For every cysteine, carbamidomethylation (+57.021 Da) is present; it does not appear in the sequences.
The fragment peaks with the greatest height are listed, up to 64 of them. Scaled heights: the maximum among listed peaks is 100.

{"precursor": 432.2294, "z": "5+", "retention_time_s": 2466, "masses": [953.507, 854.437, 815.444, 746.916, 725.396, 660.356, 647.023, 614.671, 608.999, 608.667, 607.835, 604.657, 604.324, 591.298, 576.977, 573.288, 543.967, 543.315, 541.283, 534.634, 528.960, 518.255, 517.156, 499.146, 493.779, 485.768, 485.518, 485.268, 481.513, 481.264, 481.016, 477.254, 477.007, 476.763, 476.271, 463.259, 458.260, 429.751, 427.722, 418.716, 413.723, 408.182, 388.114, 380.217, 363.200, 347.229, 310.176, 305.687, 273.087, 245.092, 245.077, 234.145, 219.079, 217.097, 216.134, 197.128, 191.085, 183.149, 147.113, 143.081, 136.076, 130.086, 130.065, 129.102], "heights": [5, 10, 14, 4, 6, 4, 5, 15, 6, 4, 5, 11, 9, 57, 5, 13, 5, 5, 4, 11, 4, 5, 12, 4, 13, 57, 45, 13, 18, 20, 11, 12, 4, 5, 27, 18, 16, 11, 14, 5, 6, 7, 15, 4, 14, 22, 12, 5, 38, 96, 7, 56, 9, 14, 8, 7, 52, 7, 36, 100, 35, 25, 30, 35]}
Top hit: SMPIRKDDEVQVVRGHYK - confident
Modifications: none; Molecular formula: C93H153N29O28S; Calculated mass: 2156.1161 Da; Error: -2.5 ppm; Backbone bonds with an ion: 11 of 17; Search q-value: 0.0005; Protein: 60S ribosomal protein L26 (LOC113505833, A0A7E5WUF4); Location: 46-63; Organism: Trichoplusia ni
Marked peaks:
y1-H2O 129.10
y1-NH3 130.09
imm Y 136.08
y1 147.11
a2 191.09
b2 219.08
y2 310.18
y6++ 380.22
y7++ 429.75
y8-NH3++ 485.27
y8++ 493.78
y9++ 543.32
y14+++ 576.98
y10++ 607.84
y15+++ 614.67
y16+++ 647.02
y5 660.36
internal PIRKDD 725.40

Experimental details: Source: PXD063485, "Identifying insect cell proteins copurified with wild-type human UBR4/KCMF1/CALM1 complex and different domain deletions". The sample under study is from Trichoplusia ni. Sample details: strain: High Five cells; material: purified recombinant human UBR4/KCMF1/CALM1 complex with copurified insect proteins; extract: HisTrap affinity and size-exclusion purification. Proteins were digested with trypsin. Mass spectrometer: Orbitrap Exploris 480. Fragmentation method: HCD.